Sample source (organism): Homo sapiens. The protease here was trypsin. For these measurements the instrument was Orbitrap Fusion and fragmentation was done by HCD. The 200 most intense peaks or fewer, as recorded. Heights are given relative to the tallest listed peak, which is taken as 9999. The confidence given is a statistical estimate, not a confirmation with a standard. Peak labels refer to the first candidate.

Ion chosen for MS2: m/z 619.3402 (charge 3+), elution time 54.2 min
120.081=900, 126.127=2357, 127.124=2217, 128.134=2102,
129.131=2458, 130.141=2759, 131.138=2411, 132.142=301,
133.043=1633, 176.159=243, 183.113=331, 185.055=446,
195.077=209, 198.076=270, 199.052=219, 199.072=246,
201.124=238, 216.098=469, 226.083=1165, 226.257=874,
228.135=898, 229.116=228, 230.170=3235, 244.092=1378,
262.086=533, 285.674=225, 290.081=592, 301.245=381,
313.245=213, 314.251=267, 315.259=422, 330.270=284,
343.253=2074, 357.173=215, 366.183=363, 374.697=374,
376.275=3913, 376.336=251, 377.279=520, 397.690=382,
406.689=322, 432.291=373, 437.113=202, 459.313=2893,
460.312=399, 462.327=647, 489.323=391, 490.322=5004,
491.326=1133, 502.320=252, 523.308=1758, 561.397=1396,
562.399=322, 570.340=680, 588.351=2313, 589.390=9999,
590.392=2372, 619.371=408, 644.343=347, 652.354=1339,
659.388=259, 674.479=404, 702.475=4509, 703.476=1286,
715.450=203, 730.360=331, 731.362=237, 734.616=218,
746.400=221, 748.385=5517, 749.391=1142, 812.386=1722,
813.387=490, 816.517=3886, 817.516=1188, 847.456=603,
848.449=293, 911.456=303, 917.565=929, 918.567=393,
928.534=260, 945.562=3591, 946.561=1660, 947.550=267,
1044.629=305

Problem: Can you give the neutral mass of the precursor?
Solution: Mass (neutral) 1854.999 Da, computed as (m/z − 1.00728) × 3.

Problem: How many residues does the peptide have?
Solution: 11 residues.

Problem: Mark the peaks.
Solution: 376.28 -> y1 | 523.31 -> y2 | 652.35 -> y3 | 812.39 -> y4 | 911.46 -> y5 | 343.25 -> b1 | 490.32 -> b2 | 589.39 -> b3 | 702.48 -> b4 | 816.52 -> b5 | 945.56 -> b6 | 1044.63 -> b7 | 459.31 -> y2-CH4SO | 588.35 -> y3-CH4SO | 748.39 -> y4-CH4SO | 397.69 -> y4-H2O 2+ | 847.46 -> y5-CH4SO | 928.53 -> b6-NH3 | 315.26 -> a1 | 462.33 -> a2 | 561.40 -> a3 | 674.48 -> a4 | 917.57 -> a6 | 201.12 -> EV-CO internal | 216.10 -> NE-CO internal | 226.08 -> NE-H2O internal | 228.14 -> IN internal | 229.12 -> EV internal | 244.09 -> NE internal | 262.09 -> C(+57.02)E-CO internal | 290.08 -> C(+57.02)E internal | 437.11 -> C(+57.02)EM(+15.99) internal | 120.08 -> F immonium | 133.04 -> C(cam) immonium | 230.17 -> cleaved tag | 126.13 -> tag reporter | 127.12 -> tag reporter | 128.13 -> tag reporter | 129.13 -> tag reporter | 130.14 -> tag reporter | 131.14 -> tag reporter | 132.14 -> tag reporter 13C | 377.28 -> y1 13C | 460.31 -> y2-CH4SO 13C | 491.33 -> b2 13C | 562.40 -> a3 13C | 590.39 -> b3 13C | 703.48 -> b4 13C | 749.39 -> y4-CH4SO 13C | 813.39 -> y4 13C | 817.52 -> b5 13C | 918.57 -> a6 13C | 946.56 -> b6 13C

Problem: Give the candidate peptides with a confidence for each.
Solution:
1) (+229.16)-LFVINEVC(+57.02)EM(+15.99)K(+229.16) (prob. 99%)